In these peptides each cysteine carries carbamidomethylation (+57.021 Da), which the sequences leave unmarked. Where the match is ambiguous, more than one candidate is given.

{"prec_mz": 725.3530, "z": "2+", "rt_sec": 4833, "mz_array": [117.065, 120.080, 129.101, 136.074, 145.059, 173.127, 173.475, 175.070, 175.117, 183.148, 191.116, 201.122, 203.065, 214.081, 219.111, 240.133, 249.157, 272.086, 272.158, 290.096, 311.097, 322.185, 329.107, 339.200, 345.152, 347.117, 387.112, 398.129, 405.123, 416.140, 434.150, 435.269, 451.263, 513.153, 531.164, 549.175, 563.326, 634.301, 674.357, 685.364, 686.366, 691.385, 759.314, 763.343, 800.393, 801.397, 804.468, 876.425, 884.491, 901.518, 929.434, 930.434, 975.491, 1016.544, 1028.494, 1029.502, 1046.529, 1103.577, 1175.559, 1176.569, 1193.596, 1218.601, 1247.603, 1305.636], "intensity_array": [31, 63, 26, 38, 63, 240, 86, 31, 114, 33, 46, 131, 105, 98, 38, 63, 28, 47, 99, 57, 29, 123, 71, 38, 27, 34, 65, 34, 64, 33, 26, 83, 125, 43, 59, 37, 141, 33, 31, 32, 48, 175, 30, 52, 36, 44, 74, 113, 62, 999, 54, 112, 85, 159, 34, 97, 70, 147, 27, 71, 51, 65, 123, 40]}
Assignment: GSSDSDPLQQLFR - near certain
Chemical formula: C61H96N18O23
Mass error: +1.3 ppm
Backbone bonds with an ion: 11 of 12
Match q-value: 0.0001
Stretches of unproven order: G1-S2
Interpreted peaks:
* 175.117 = y1
* 322.185 = y2
* 435.269 = y3
* 563.326 = y4
* 691.385 = y5
* 804.468 = y6
* 901.518 = y7
* 451.263 = y7++
* 1016.544 = y8
* 1103.577 = y9
* 1218.601 = y10
* 1305.636 = y11
* 145.059 = b2
* 347.117 = b4
* 434.150 = b5
* 549.175 = b6
* 759.314 = b8
* 674.357 = y5-NH3
* 884.491 = y7-NH3
* 214.081 = b3-H2O
* 329.107 = b4-H2O
* 416.140 = b5-H2O
* 531.164 = b6-H2O
* 117.065 = a2
* 175.070 = internal-SS
* 203.065 = internal-SD
* 272.086 = internal-SSD-H2O
* 290.096 = internal-SSD
* 339.200 = internal-PLQ
* 405.123 = internal-SDSD
* 120.080 = imm(F)
Looks chimeric with: TVAFVEDLAYYR (2+), giving b2 201.122, b3 272.158, y5 685.364, y6 800.393, y7 929.434, y8 1028.494, y9 1175.559

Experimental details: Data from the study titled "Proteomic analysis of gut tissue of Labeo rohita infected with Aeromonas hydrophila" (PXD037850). Source species: Labeo rohita. Sample details: material: intestine tissue; treatment: vehicle (PBS injection); time: 48 hours post infection. Proteins were cut into peptides with trypsin. Fragmentation: HCD; instrument: Orbitrap Fusion.